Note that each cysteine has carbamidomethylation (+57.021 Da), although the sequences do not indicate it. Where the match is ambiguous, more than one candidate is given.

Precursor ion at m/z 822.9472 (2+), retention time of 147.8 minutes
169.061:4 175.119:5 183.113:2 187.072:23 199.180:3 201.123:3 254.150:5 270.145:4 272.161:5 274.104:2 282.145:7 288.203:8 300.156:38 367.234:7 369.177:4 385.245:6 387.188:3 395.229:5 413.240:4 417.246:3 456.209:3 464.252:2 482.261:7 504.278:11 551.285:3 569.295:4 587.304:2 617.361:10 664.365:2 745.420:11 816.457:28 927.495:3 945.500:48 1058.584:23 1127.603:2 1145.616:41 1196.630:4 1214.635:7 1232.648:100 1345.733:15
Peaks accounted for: y1 = 175.119, y2 = 288.203, y3 = 417.246, y4 = 504.278, y5 = 617.361, y6 = 745.420, y7 = 816.457, y8 = 945.500, y9 = 1058.584, y10 = 1145.616, y11 = 1232.648, y12 = 1345.733, b2 = 187.072, b3 = 300.156, b4 = 413.240, b6 = 587.304, y8-18 = 927.495, y8-18^2 = 464.252, y10-18 = 1127.603, y11-18 = 1214.635, y12-18^2 = 664.365, b2-18 = 169.061, b3-18 = 282.145, b4-18 = 395.229, b5-18 = 482.261, b6-18 = 569.295, a3 = 272.161, a4 = 385.245, IS-18 internal = 183.113, IS internal = 201.123
Proposed peptide: Q(+0.98)GLISSIEAQLSELR
How sure: confident
PTMs: deamidation on Q1 | Theoretical neutral mass: 1643.8730 Da | Intensity explained: 92% | Cleavages seen: 13 of 14 | Source protein: Keratin, type I cytoskeletal 13 (KRT13, P13646) | Location: 364-378 | Precursor neutral mass: 1643.880 Da | Stretches of unproven order: Q1-G2

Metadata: The analysed material came from Homo sapiens. Sample details: material: stimulated saliva; extract: LysC and trypsin digest; method: nano-LC C18 reversed phase, Q Exactive HF, top12 DDA HCD. Ions fragmented via HCD.